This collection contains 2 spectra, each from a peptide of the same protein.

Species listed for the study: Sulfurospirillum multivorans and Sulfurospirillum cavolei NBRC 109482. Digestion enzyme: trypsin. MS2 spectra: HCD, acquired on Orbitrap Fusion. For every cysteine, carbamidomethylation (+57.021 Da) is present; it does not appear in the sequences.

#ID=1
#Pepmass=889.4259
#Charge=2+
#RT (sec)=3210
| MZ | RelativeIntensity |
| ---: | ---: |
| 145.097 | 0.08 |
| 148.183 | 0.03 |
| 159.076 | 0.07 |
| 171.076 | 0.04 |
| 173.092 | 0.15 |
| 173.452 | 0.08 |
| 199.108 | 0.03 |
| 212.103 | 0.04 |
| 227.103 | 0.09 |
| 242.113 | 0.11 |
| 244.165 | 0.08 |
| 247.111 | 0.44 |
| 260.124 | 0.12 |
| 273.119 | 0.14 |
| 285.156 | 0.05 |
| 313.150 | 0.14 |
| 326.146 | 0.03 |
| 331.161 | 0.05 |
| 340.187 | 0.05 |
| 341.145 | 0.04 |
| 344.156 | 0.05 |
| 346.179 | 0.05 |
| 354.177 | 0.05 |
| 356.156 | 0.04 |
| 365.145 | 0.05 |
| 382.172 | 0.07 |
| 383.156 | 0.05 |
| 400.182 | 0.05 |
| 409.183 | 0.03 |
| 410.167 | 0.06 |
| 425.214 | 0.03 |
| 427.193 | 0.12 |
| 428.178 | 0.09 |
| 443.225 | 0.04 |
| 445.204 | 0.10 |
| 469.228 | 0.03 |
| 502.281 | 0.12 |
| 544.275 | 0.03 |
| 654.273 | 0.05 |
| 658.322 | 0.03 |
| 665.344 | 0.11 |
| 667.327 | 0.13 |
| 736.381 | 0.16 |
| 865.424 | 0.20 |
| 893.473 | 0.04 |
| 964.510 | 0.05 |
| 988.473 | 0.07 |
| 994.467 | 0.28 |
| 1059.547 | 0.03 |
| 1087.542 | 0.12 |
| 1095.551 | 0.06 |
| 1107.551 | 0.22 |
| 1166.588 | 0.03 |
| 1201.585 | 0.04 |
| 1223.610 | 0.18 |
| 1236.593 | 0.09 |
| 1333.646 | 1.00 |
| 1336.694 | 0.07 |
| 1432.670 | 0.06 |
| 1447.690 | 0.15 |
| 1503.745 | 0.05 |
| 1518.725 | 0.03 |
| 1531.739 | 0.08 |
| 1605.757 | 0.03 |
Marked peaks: 1333.646 = y11; 247.111 = y2; 994.467 = y8; 1107.551 = y9; 865.424 = y7; 736.381 = y6; 173.092 = b2; 1447.690 = y12; 313.150 = b4-H2O; 273.119 = int. SAN; 667.327 = y11++; 427.193 = b5-H2O; 502.281 = y4; 260.124 = b3; 665.344 = y5; 242.113 = b3-H2O; 445.204 = b5; 227.103 = int. PE; 428.178 = b5-NH3; 1236.593 = y10; 1531.739 = b14; 145.097 = a2; 159.076 = int. AS; 1432.670 = b13; 1503.745 = a14; 344.156 = int. ASAN; 346.179 = y3; 340.187 = int. PEL; 331.161 = b4; 654.273 = b7-NH3; 212.103 = int. NP; 341.145 = int. NPE; 1518.725 = y13; 199.108 = int. PE-CO; 469.228 = int. PELE; 658.322 = y11-H2O++; 1605.757 = y14
Possible peptides:
  TASANPELEEAYRVPM - very high

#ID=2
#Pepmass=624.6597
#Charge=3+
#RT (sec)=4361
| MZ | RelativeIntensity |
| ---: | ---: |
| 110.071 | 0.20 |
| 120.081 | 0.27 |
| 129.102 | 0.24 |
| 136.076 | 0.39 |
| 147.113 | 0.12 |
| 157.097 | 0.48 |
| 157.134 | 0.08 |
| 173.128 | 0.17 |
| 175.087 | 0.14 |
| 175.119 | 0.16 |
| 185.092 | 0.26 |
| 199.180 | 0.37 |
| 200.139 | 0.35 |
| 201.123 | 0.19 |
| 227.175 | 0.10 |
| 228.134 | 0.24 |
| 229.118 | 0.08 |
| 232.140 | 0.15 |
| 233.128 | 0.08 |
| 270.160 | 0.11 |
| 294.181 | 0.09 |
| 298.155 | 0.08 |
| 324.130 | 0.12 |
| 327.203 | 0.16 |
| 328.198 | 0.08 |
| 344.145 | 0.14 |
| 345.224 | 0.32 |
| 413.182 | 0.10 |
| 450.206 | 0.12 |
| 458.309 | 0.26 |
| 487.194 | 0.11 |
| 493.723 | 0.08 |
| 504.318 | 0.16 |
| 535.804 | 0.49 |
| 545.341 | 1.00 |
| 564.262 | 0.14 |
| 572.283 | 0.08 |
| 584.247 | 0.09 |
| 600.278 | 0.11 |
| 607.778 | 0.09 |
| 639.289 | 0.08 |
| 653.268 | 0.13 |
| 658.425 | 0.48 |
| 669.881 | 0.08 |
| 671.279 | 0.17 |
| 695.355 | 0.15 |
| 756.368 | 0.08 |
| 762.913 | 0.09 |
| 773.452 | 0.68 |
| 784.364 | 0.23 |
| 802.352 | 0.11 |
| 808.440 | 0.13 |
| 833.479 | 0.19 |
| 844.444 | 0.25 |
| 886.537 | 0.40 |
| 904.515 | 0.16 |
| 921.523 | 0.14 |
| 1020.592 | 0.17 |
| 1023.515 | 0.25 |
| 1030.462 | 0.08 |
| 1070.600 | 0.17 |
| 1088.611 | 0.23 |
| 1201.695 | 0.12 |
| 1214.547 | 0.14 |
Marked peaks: 545.341 = y5; 773.452 = y7; 535.804 = y9-H2O++; 157.097 = a2; 658.425 = y6; 886.537 = y8; 136.076 = Y immonium; 199.180 = int. IL-CO; 345.224 = y3; 458.309 = y4; 185.092 = b2; 844.444 = y14++; 1088.611 = y9; 784.364 = b7; 110.071 = H immonium; 201.123 = int. IS; 1070.600 = y9-H2O; 671.279 = b6; 173.128 = int. IS-CO; 175.119 = y1; 232.140 = y2; 1214.547 = b10; 653.268 = b6-H2O; 324.130 = int. GEH; 1201.695 = y10; 487.194 = int. YGEH; 227.175 = int. IL; 762.913 = y13++; 584.247 = int. PYGEH; 607.778 = b10++; 493.723 = b8++; 756.368 = a7; 669.881 = y11++; 328.198 = y3-NH3; 229.118 = int. LD
Possible peptides:
  SPYGEHLW[Oxidation]LDISILGR - high

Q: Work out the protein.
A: Fumarate reductase flavoprotein subunit (frdA, A0AA86AJI6, Sulfurospirillum multivorans).

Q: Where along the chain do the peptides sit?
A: SPYGEHLWLDISILGR (320-335), TASANPELEEAYRVPM (515-530).

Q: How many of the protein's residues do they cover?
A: The sequence coverage is 32 of 661 residues, equal to 5%.